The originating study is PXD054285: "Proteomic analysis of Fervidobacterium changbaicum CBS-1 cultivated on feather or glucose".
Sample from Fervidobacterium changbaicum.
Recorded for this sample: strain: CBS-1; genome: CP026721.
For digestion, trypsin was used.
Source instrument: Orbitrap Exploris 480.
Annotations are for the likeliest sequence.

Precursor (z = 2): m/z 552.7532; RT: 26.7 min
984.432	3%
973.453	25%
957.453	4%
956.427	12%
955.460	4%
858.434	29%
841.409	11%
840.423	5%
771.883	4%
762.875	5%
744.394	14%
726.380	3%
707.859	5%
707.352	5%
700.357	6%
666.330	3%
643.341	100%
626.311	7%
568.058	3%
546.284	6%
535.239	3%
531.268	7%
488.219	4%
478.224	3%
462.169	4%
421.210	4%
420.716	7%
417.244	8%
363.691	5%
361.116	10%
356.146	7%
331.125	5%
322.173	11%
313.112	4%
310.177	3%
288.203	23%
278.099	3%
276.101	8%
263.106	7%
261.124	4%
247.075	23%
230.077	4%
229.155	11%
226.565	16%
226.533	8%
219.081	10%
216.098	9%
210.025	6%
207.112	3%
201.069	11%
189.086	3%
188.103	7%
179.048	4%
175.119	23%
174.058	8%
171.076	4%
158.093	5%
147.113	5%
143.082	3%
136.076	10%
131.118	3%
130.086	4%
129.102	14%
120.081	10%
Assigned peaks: 175.119 y(1) +R, 288.203 y(2) +I, 417.244 y(3) +E, 546.284 y(4) +E, 643.341 y(5) +P, 322.173 y(5)^2, 744.394 y(6) +T, 858.434 y(7) +N, 973.453 y(8) +D, 247.075 b(2) +MD, 361.116 b(3) +N, 462.169 b(4) +T, 158.093 y(1)-NH3, 626.311 y(5)-NH3, 726.380 y(6)-H2O, 363.691 y(6)-H2O^2, 840.423 y(7)-H2O, 841.409 y(7)-NH3, 420.716 y(7)-H2O^2, 421.210 y(7)-NH3^2, 955.460 y(8)-H2O, 956.427 y(8)-NH3, 478.224 y(8)-H2O^2, 219.081 a(2), 188.103 int. NT-CO, 216.098 int. NT, 230.077 int. DN, 313.112 int. DNT-H2O, 331.125 int. DNT, 356.146 int. PEE
Candidates, best first:
- MDNTPEEIR	0.99
Calculated mass: 1103.4917 Da
Share of listed intensity explained: 66%
Species: Fervidobacterium changbaicum